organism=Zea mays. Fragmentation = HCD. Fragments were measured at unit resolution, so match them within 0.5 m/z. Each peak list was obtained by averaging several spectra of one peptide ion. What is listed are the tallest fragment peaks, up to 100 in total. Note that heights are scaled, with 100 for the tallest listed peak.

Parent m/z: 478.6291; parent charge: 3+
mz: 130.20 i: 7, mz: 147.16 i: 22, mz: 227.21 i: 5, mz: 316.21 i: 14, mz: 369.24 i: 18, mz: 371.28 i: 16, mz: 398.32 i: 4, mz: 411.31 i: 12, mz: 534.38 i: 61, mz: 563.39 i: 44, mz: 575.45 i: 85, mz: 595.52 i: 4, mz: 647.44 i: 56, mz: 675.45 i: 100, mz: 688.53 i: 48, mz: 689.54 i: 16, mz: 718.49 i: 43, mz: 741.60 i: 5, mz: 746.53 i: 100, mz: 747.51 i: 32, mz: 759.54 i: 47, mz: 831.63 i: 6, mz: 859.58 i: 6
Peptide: RELYLAITTILK, probability 0.90
Molecular formula: C67H116N16O18
Calculated mass: 1432.8654 Da
Intensity explained: 80%
Residues whose order the peaks leave open: R1-L5, T8-L11
Peak assignments: {"130.20": "y1-NH3", "147.16": "y1", "371.28": "a3", "534.38": "a4", "575.45": "y5", "647.44": "a5", "675.45": "b5", "688.53": "y6", "689.54": "y6 isotope", "741.60": "y7-H2O", "746.53": "b6", "747.51": "b6 isotope", "759.54": "y7", "859.58": "b7"}